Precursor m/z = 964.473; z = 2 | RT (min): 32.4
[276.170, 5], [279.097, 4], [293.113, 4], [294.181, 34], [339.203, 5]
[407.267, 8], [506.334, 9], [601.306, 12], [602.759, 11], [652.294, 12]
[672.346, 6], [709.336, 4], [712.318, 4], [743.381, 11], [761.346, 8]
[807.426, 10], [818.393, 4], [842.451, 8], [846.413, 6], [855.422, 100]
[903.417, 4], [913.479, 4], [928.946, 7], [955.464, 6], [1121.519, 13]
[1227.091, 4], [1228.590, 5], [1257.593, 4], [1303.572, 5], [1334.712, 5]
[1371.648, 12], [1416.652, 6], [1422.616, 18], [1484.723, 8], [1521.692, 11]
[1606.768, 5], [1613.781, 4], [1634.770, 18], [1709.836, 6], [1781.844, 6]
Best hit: AFPQINAEIDGEDVIFK and a sodium ion in place of a proton (+21.982 Da), position not fixed by the fragments, highly likely, 90%
Neutral mass: 1926.931 Da
Peak annotations: 294.18 y2+; 407.27 y3+; 506.33 y4+; 807.43 y7+; 1257.59 y11+; 1371.65 y12+; 1484.72 y13+; 1709.84 y15+; 855.42 y15++; 928.95 y16++; 1121.52 b10+; 1422.62 b13+; 1521.69 b14+; 1634.77 b15+; 1781.84 b16+; 276.17 y2-H2O+; 846.41 y15-H2O++; 1606.77 a15+; 955.46 p-H2O++; 339.20 internal PQI

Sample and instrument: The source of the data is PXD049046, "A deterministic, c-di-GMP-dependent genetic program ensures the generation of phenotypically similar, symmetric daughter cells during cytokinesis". Biological source: Myxococcus xanthus. Sample conditions: material: cells; treatment: biotin 100 µM and cephalexin 35 µg/ml; time: 4 h; medium: 1% CTT liquid medium; extract: streptavidin enrichment of biotinylated proteins, on-bead tryptic digest. Proteins were proteolysed with trypsin. For these measurements the instrument was Orbitrap Exploris 480 and fragmentation was done by HCD.